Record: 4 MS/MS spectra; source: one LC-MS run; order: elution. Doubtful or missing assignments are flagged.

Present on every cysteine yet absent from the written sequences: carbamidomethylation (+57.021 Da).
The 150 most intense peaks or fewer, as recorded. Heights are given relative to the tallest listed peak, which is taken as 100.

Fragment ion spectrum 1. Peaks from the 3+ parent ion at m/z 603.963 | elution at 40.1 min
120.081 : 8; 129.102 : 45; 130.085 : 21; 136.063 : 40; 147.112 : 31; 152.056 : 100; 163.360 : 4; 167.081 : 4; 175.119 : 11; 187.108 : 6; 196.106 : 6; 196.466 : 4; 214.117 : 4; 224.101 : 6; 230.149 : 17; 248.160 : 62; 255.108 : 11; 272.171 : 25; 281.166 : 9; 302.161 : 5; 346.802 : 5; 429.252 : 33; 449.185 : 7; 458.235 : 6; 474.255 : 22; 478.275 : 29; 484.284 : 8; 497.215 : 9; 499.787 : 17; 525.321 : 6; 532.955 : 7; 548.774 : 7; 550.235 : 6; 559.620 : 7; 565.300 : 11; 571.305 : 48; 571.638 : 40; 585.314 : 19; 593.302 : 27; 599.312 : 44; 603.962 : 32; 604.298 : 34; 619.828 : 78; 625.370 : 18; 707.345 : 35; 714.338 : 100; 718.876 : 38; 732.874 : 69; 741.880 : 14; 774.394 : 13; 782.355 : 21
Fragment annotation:
* 147.112 = y1
* 248.160 = y2
* 474.255 = y4
* 548.774 = y9²⁺
* 484.284 = b4
* 599.312 = b5
* 714.338 = b6
* 585.314 = b10²⁺
* 129.102 = y1-H2O
* 130.085 = y1-NH3
* 230.149 = y2-H2O
* 499.787 = y9-H3PO4²⁺
* 255.108 = b2-NH3
* 619.828 = b11-H3PO4²⁺
* 732.874 = b13-H3PO4²⁺
* 571.305 = precursor-H3PO4³⁺
* 603.962 = precursor³⁺
* 187.108 = VS internal
* 571.638 = precursor-H3PO4³⁺ 13C
* 604.298 = precursor³⁺ 13C
Sequences that fit:
1. DRVLDDVSIRS(ph)PETK	good, 95%

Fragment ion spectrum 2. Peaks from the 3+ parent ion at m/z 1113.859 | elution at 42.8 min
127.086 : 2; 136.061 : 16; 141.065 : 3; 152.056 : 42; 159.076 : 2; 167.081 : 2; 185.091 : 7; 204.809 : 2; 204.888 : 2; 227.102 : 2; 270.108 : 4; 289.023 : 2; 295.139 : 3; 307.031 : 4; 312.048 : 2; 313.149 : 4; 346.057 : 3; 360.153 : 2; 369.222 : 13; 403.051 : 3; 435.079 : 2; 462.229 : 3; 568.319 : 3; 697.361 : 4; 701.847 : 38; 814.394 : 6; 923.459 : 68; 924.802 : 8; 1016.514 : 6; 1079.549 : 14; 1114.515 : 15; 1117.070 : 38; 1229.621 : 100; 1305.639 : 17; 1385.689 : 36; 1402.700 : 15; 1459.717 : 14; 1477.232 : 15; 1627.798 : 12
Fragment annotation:
* 369.222 = y3
* 568.319 = y5
* 697.361 = y6
* 923.459 = y8
* 462.229 = y8²⁺
* 1079.549 = y10
* 1305.639 = y12
* 1402.700 = y13
* 701.847 = y13²⁺
* 1459.717 = y14
* 1627.798 = y16
* 814.394 = y16²⁺
* 159.076 = b2
* 1385.689 = y13-NH3
* 1117.070 = y22-H3PO4²⁺
* 1229.621 = y24-H3PO4²⁺
* 141.065 = b2-H2O
* 270.108 = b3-H2O
* 167.081 = PS-H2O internal
* 185.091 = PS internal
* 227.102 = EP internal
* 295.139 = QPS-H2O internal
* 313.149 = QPS internal
Sequences that fit:
1. GTEPSPGGTPQPSRPVS(ph)PAGPPEGVPEEAQPPR	fair, 70%
2. GTEPSPGGTPQPS(ph)RPVSPAGPPEGVPEEAQPPR	speculative, 20%
These differ only in where the modification sits.

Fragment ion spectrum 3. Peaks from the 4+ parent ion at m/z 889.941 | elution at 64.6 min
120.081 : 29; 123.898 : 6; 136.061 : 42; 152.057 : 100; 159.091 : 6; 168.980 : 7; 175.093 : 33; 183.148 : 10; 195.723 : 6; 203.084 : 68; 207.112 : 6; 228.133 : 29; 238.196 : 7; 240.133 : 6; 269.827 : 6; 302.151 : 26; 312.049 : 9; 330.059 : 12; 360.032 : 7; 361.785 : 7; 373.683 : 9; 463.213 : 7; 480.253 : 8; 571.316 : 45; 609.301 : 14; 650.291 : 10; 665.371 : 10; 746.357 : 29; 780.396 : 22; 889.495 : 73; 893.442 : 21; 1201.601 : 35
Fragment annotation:
* 480.253 = y4
* 609.301 = y5
* 746.357 = y6
* 373.683 = y6²⁺
* 893.442 = y15²⁺
* 203.084 = b2
* 302.151 = b3
* 780.396 = b13²⁺
* 175.093 = a2
* 228.133 = VQ internal
* 120.081 = F immonium
Sequences that fit:
1. MAVQFELEDLNLRPDPEPLLTEM(ox)IHEAAYR	tentative, 60%
2. none of these	tentative, 40%

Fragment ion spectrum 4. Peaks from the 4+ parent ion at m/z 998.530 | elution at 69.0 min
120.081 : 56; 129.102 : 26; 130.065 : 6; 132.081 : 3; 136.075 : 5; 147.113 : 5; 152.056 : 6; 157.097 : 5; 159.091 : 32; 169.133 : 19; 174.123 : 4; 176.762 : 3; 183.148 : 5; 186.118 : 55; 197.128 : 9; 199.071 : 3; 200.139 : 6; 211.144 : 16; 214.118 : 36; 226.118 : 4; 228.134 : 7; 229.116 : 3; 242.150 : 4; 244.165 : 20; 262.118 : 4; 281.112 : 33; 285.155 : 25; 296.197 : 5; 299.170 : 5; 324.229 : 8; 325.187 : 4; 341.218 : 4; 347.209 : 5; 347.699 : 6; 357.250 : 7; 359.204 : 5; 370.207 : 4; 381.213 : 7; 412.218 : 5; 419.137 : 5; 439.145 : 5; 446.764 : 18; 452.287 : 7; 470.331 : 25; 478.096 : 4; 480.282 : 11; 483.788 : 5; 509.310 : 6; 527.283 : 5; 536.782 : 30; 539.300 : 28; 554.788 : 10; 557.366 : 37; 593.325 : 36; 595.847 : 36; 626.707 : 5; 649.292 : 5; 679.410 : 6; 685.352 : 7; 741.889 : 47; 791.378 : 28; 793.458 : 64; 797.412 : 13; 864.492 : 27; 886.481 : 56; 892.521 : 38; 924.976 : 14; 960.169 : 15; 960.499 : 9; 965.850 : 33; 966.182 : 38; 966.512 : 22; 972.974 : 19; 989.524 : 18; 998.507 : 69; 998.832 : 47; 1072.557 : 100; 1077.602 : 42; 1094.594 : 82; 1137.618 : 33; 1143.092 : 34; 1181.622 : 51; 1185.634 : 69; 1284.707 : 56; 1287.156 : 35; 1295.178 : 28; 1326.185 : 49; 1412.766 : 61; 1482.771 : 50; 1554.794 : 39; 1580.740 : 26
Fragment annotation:
* 147.113 = y1
* 470.331 = y4
* 557.366 = y5
* 1554.794 = y14
* 1287.156 = y23²⁺
* 214.118 = b2
* 285.155 = b3
* 299.170 = b6²⁺
* 347.699 = b7²⁺
* 793.458 = b8
* 892.521 = b9
* 446.764 = b9²⁺
* 1077.602 = b11
* 539.300 = b11²⁺
* 595.847 = b12²⁺
* 129.102 = y1-H2O
* 972.974 = y17-H2O²⁺
* 989.524 = y18-H3PO4²⁺
* 1094.594 = y20-H3PO4²⁺
* 1181.622 = y22-H3PO4²⁺
* 296.197 = PVV internal
* 324.229 = PLI internal
* 381.213 = PSPV internal
* 452.287 = PLIQ internal
* 480.282 = PSPVV internal
Sequences that fit:
1. NVAKPSPVVGQLIDLSSPLIQLS(ph)PEADKENVDSPLLK	good, 90%

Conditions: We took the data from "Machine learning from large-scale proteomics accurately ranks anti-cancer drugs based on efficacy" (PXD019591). The sample originates from Homo sapiens. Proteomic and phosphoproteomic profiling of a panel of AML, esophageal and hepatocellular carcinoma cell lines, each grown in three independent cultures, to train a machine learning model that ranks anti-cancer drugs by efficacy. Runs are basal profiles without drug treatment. Sample conditions: material: cancer cell line. The proteins had been digested by trypsin. Mass spectrometer: Q Exactive Plus.